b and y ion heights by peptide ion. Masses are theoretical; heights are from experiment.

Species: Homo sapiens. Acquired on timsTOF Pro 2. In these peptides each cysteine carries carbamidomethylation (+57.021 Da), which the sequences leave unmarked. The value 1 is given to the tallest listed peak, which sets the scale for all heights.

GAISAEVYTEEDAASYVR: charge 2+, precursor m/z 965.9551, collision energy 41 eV
274.187 ... 0.89 "y2"
329.182 ... 0.68 "b4"
400.219 ... 1.00 "b5"
437.251 ... 0.75 "y3"
524.283 ... 0.37 "y4"
529.262 ... 0.58 "b6"
595.320 ... 0.38 "y5"
628.330 ... 0.91 "b7"
666.357 ... 0.54 "y6"
781.384 ... 0.40 "y7"
791.393 ... 0.31 "b8"
910.427 ... 0.52 "y8"
1021.484 ... 0.15 "b10"
1039.469 ... 0.57 "y9"
1140.517 ... 0.49 "y10"
1303.580 ... 0.42 "y11"

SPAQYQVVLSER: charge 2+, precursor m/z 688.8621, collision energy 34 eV
256.129 ... 0.15 "b3"
384.188 ... 0.48 "b4"
391.194 ... 0.53 "y3"
504.278 ... 0.47 "y4"
547.251 ... 0.59 "b5"
603.346 ... 1.00 "y5"
675.310 ... 0.27 "b6"
702.414 ... 0.46 "y6"
774.378 ... 0.56 "b7"
830.473 ... 0.71 "y7"
873.446 ... 0.13 "b8"
986.531 ... 0.32 "b9"
993.536 ... 0.59 "y8"
1121.595 ... 0.27 "y9"
1192.632 ... 0.25 "y10"

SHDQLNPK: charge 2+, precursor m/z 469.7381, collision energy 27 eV
225.098 ... 0.66 "b2"
244.166 ... 0.60 "y2"
340.125 ... 0.38 "b3"
358.208 ... 0.60 "y3"
468.184 ... 0.86 "b4"
471.293 ... 0.44 "y4"
581.268 ... 0.11 "b5"
599.351 ... 0.14 "y5"
695.311 ... 0.36 "b6"
714.378 ... 1.00 "y6"
792.363 ... 0.30 "b7"

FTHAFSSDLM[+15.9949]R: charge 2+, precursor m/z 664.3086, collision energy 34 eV
386.182 ... 1.00 "b3"
637.297 ... 0.71 "y5"
691.320 ... 0.23 "b6"
724.329 ... 0.90 "y6"
871.398 ... 0.67 "y7"
942.435 ... 0.71 "y8"

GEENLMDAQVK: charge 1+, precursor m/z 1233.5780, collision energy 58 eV
246.181 ... 0.32 "y2"
316.114 ... 0.20 "b3"
374.240 ... 0.10 "y3"
445.277 ... 1.00 "y4"
543.241 ... 0.21 "b5"
560.304 ... 0.37 "y5"
674.281 ... 0.10 "b6"
691.344 ... 0.43 "y6"
789.308 ... 0.20 "b7"
804.428 ... 0.41 "y7"
860.345 ... 0.37 "b8"
918.471 ... 0.43 "y8"
988.404 ... 0.11 "b9"
1047.514 ... 0.10 "y9"
1087.472 ... 0.10 "b10"

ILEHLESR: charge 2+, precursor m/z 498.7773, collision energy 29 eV
227.175 ... 0.16 "b2"
262.151 ... 0.33 "y2"
356.218 ... 0.20 "b3"
391.194 ... 0.35 "y3"
493.277 ... 0.26 "b4"
504.278 ... 0.51 "y4"
606.361 ... 0.18 "b5"
641.337 ... 0.39 "y5"
735.404 ... 0.07 "b6"
770.379 ... 1.00 "y6"
883.463 ... 0.37 "y7"

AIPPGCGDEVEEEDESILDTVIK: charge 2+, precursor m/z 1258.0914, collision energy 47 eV
359.265 ... 0.75 "y3"
379.234 ... 0.19 "b4"
436.255 ... 0.57 "b5"
460.313 ... 1.00 "y4"
596.286 ... 0.38 "b6"
688.424 ... 0.45 "y6"
996.445 ... 0.40 "b10"
1017.583 ... 0.51 "y9"

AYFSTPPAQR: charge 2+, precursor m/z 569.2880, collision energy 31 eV
235.108 ... 0.09 "b2"
303.178 ... 0.03 "y2"
374.215 ... 0.17 "y3"
382.176 ... 0.15 "b3"
469.208 ... 0.11 "b4"
471.267 ... 0.14 "y4"
568.320 ... 1.00 "y5"
570.256 ... 0.23 "b5"
669.368 ... 0.33 "y6"
756.400 ... 0.34 "y7"
835.398 ... 0.03 "b8"
903.468 ... 0.31 "y8"

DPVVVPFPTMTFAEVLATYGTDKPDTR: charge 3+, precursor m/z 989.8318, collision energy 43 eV
213.087 ... 0.30 "b2"
276.167 ... 0.29 "y2"
312.155 ... 0.44 "b3"
411.224 ... 0.98 "b4"
510.292 ... 1.00 "b5"
577.278 ... 0.55 "y10++"
616.341 ... 0.22 "y5"
731.368 ... 0.26 "y6"
754.413 ... 0.18 "b7"
889.437 ... 0.36 "y8"
1229.602 ... 0.48 "y22++"
1279.136 ... 0.35 "y23++"
1436.738 ... 0.08 "y13"

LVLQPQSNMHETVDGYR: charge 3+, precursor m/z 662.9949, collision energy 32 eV
213.160 ... 0.99 "b2"
326.244 ... 0.50 "b3"
395.204 ... 0.51 "y3"
488.728 ... 0.20 "y8++"
609.299 ... 0.43 "y5"
654.786 ... 0.39 "y11++"
710.347 ... 0.39 "y6"
718.815 ... 0.21 "y12++"
767.341 ... 1.00 "y13++"
831.370 ... 0.57 "y14++"
839.389 ... 0.10 "y7"
887.912 ... 0.52 "y15++"
976.448 ... 0.36 "y8"